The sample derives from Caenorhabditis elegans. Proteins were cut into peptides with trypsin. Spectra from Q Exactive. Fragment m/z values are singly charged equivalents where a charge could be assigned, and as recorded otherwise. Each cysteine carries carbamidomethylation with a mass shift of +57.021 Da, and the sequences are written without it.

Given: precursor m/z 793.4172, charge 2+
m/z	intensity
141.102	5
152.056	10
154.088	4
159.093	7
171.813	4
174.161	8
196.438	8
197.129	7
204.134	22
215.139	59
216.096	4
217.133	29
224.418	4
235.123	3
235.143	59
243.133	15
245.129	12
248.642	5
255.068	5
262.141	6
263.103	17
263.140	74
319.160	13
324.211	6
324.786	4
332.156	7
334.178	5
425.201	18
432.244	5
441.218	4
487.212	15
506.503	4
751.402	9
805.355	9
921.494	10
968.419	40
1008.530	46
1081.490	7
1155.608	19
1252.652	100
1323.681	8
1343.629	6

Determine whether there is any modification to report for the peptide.
The answer is no.

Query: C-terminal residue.
K, that is, lysine.

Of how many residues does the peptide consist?
15 residues.

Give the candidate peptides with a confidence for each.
{"VYAPFSGLGGVIYDK": "99%"}

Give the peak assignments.
1252.652 y12
263.140 b2
235.143 a2
1008.530 y10
1155.608 y11
425.201 y3
245.129 b2-H2O
921.494 y9
751.402 y7
1323.681 y13
262.141 y2
334.178 b3

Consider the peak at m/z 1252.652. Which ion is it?
The peak at m/z 1252.652 belongs to y12, i.e. the last 12 residues (PFSGLGGVIYDK), charge 1+.